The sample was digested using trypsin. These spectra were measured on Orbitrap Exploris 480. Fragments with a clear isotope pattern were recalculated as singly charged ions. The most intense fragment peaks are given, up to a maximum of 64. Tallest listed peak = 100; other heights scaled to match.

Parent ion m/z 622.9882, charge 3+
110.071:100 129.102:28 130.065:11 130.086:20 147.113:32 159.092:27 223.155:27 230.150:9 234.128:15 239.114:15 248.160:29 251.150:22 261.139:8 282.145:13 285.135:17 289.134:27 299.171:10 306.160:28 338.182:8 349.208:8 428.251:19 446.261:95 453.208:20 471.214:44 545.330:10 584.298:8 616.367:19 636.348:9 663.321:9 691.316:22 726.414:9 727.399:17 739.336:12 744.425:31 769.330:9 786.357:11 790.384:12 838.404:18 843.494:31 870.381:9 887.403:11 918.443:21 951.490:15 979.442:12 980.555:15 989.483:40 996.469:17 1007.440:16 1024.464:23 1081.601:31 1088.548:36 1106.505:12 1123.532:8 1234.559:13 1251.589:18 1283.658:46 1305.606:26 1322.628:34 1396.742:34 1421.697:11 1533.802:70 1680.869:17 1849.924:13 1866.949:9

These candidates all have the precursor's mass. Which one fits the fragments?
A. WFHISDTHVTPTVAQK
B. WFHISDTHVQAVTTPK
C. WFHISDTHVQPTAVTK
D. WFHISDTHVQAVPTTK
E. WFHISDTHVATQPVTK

Which one? D, WFHISDTHVQAVPTTK. Matched ions (b and y): 15 for A, 21 for B, 18 for C, 23 for D and 16 for E.

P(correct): 99%
Peak labels: 110.071 (immonium H), 129.102 (y1-H2O), 130.086 (y1-NH3), 147.113 (y1), 159.092 (immonium W), 223.155 (int. HI-CO), 230.150 (y2-H2O), 239.114 (int. TH), 248.160 (y2), 251.150 (int. HI), 285.135 (int. FH), 299.171 (int. VQA), 306.160 (a2), 338.182 (int. HIS), 349.208 (y3), 428.251 (y4-H2O), 446.261 (y4), 453.208 (b3-H2O), 471.214 (b3), 545.330 (y5), 584.298 (b4), 616.367 (y6), 726.414 (y7-H2O), 727.399 (y7-NH3), 744.425 (y7), 786.357 (b6), 843.494 (y8), 887.403 (b7), 980.555 (y9), 996.469 (a8), 1024.464 (b8), 1081.601 (y10), 1123.532 (b9), 1234.559 (b10-NH3), 1251.589 (b10), 1283.658 (y12), 1305.606 (b11-NH3), 1322.628 (b11), 1396.742 (y13), 1421.697 (b12), 1533.802 (y14), 1680.869 (y15), 1866.949 (p)